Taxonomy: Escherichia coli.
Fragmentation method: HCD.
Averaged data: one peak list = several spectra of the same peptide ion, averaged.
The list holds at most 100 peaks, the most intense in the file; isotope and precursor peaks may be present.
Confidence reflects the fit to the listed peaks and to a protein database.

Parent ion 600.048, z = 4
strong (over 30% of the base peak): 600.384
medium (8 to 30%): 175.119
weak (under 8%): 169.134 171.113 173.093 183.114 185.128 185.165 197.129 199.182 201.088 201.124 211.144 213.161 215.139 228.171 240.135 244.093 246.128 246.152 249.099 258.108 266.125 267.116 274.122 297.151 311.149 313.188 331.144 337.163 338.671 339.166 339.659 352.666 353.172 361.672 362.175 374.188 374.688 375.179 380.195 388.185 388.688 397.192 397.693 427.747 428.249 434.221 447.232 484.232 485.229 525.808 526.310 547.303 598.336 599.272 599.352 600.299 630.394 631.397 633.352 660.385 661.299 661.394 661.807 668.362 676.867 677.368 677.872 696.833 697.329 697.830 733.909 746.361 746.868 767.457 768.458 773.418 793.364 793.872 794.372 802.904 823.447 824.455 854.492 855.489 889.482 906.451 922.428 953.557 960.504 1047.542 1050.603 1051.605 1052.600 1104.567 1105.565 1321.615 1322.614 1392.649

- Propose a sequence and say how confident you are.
  - HQAFHTAIVAGC[Carbamidomethyl]GSHYLLQMR (confident, 99%)

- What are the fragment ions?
  y1 175.119 | y3 434.221 | y4 547.303 | y5 660.385 | y6 823.447 | y7 960.504 | y8 1047.542 | y9 1104.567 | y11 1321.615 | y12 1392.649 | y12(2+) 696.833 | y13(2+) 746.361 | y14(2+) 802.904 | b2 266.125 | b3 337.163 | b4 484.232 | b5(2+) 311.149 | b6(2+) 361.672 | b7 793.364 | b7(2+) 397.192 | b8 906.451 | b2-NH3 249.099 | b6-H2O(2+) 352.666 | b7-H2O(2+) 388.185 | b6-H2O(2+) iso1 353.172 | b6(2+) iso1 362.175 | b7-H2O(2+) iso1 388.688 | b7(2+) iso1 397.693 | b4 iso1 485.229 | y5 iso1 661.394 | y12(2+) iso1 697.329 | y12(2+) iso2 697.830 | y13(2+) iso1 746.868 | b7 iso1 794.372 | y6 iso1 824.455 | y9 iso1 1105.565 | y11 iso1 1322.614